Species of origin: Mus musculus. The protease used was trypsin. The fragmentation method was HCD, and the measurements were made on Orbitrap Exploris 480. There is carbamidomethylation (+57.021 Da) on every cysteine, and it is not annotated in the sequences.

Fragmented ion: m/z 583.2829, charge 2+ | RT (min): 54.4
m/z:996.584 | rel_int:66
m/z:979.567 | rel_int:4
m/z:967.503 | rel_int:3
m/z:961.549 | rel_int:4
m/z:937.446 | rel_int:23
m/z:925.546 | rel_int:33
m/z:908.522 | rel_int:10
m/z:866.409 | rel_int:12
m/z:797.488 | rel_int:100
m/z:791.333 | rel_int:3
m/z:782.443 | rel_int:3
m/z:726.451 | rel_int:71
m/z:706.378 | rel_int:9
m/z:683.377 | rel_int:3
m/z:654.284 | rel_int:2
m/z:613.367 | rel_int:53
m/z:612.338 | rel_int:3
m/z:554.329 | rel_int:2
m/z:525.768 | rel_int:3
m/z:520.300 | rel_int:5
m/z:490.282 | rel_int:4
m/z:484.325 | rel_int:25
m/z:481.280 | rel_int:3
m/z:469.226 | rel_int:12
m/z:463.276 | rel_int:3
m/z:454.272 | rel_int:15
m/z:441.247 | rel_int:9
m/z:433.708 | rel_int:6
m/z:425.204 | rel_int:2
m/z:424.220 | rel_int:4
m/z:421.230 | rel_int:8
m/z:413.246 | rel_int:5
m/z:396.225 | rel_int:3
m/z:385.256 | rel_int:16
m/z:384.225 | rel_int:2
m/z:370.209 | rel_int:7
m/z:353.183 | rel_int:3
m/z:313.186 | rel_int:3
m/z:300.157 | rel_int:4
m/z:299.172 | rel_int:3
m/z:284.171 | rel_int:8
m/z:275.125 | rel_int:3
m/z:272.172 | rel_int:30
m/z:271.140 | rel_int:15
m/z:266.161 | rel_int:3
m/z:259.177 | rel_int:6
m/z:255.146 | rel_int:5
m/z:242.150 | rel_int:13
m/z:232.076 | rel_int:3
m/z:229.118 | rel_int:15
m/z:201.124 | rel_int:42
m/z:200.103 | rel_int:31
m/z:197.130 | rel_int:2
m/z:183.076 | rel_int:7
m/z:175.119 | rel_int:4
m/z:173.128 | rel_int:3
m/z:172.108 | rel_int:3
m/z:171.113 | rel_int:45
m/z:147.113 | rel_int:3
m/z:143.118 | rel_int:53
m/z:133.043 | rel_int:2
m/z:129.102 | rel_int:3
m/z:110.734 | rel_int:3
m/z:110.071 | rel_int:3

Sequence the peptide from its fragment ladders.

The precursor m/z of 583.2829 at charge 2+ translates to a neutral mass of 1164.551 Da.

y ions read from the C-terminal end; the starting point is water plus a proton (19.018):
y1 147.113: +128.095 = K
y2 284.171: +137.058 = H
y3 421.230: +137.059 = H
y4 520.300: +99.070 = V
y5 706.378: +186.078 = W
y6 866.409: +160.031 = C(+57.02)
y7 937.446: +71.037 = A
How far from the last y ion to MH+? 228.11 = a gap that fits D + L/I, or E + V, or M + P (order open)

We read the b series from the N-terminus, starting from a proton (1.007):
b2 229.118: +228.111 = a gap that fits D + L/I, or E + V, or M + P (order open)
b3 300.157: +71.039 = A

These steps get as far as (228.111 Da)ACWVHHK, leaving the gaps open.

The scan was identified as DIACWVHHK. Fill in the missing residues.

228.111: DI, 228.111 by calculation
Calculated mass 1164.550 Da; observed 1164.551 Da.

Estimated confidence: 99%
Peak annotations:
- immonium H, 110.071
- y1-H2O+, 129.102
- immonium C(cam), 133.043
- y1+, 147.113
- a2+, 201.124
- b2+, 229.118
- y2-H2O+, 266.161
- y2+, 284.171
- b3+, 300.157
- y3+, 421.230
- y6++, 433.708
- y7++, 469.226
- y4+, 520.300
- y8++, 525.768
- y5+, 706.378
- y6+, 866.409
- y7+, 937.446